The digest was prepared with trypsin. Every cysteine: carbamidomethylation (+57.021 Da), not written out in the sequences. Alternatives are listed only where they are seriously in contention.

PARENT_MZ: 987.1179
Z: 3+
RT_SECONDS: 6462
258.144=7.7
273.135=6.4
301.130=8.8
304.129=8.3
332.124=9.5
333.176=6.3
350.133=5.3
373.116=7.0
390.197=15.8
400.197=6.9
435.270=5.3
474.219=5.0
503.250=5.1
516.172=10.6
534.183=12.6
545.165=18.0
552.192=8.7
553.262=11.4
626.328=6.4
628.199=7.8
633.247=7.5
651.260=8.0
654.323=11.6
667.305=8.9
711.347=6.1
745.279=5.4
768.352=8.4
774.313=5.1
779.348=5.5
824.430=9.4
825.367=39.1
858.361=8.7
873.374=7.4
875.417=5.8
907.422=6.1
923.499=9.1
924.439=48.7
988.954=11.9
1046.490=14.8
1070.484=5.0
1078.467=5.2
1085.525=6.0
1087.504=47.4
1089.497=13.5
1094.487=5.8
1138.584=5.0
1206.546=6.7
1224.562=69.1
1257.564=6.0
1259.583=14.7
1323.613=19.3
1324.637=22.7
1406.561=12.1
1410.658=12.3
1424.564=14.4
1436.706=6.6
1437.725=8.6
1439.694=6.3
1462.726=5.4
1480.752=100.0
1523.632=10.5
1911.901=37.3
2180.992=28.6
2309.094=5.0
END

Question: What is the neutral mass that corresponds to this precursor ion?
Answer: Using (m/z − 1.00728) × 3, the mass is 2958.332 Da.

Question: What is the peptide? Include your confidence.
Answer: EGYSDVKPCDGDTVIVHYVGTNYGGEK (prob. 0.99)

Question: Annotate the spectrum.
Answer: y11 = 1224.562, y9 = 924.439, y10 = 1087.504, y8 = 825.367, y20 = 2180.992, y12 = 1323.613, internal PCDGD = 545.165, y4 = 390.197, b13 = 1424.564, b5-H2O = 534.183, b13-H2O = 1406.561, y5 = 553.262, b14 = 1523.632, b3-H2O = 332.124, y6 = 667.305, internal HY = 301.130, b5 = 552.192, y7 = 768.352, b6 = 651.260, y2-H2O = 258.144, b6-H2O = 633.247, internal PCD = 373.116, internal VHY = 400.197, y11-H2O = 1206.546, y13 = 1436.706, internal HY-CO = 273.135, y3 = 333.176, y9-NH3 = 907.422, b7 = 779.348, b3 = 350.133, y21 = 2309.094, y10-NH3 = 1070.484

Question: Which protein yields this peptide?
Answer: peptidylprolyl isomerase (G4VD59), residues 41 to 67; it is shared, with other genes numbering 2.

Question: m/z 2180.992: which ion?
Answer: Peak m/z 2180.992 -> y20: the last 20 residues (PCDGDTVIVHYVGTNYGGEK), charge 1+.

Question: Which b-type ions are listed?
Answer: b3, b5, b6, b7, b13 and b14.

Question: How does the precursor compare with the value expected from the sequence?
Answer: Against the calculated m/z of 987.1187, the error is -0.8 ppm.